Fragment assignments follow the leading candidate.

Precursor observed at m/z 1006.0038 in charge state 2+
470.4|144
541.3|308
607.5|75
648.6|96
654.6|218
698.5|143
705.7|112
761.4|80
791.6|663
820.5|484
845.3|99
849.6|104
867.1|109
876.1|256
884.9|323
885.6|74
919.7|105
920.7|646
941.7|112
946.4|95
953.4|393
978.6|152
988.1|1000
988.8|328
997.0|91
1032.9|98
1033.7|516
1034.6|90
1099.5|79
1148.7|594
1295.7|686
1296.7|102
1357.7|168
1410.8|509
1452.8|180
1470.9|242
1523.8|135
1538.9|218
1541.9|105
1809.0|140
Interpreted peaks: 470.4 -> y4, 541.3 -> y5, 648.6 -> y11++, 654.6 -> y6, 698.5 -> b6-H2O, 791.6 -> y7, 820.5 -> y14++, 876.1 -> y15-H2O++, 884.9 -> y15++, 920.7 -> y8, 941.7 -> y16++, 978.6 -> b8, 997.0 -> prec-H2O++, 1033.7 -> y9, 1034.6 -> y9 M+1, 1148.7 -> y10, 1295.7 -> y11, 1296.7 -> y11 M+1, 1357.7 -> b11, 1410.8 -> y12, 1452.8 -> b12-H2O, 1470.9 -> b12, 1523.8 -> b13-H2O, 1538.9 -> y13, 1541.9 -> b13, 1809.0 -> b16-H2O
Candidate: EIETQDFDIEHLATAIR(+10.01), very strong
PTMs: a heavy SILAC label on R17; Formula: C81[13C]6H137N19[15N]4O31; Theoretical neutral mass: 2009.9934 Da; Share of listed intensity explained: 73%; Bonds covered: 13 of 16; From protein: site-specific DNA-methyltransferase (adenine-specific) (hsdM, A0A0H3K971); Location: 164-180; Taxon: Staphylococcus aureus; Precursor neutral mass: 2009.993 Da; Order taken from the database: T14-R17

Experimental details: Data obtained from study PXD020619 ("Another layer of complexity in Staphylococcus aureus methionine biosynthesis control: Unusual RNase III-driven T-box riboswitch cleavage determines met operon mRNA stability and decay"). Species: Staphylococcus aureus subsp. aureus str. Newman. Conditions of this sample: strain: Newman; material: cells; medium: chemically defined medium without methionine; treatment: methionine addition after methionine deprivation; dose: 10 mM methionine. enzyme=trypsin. Expect fragment mass errors of up to 0.5 m/z.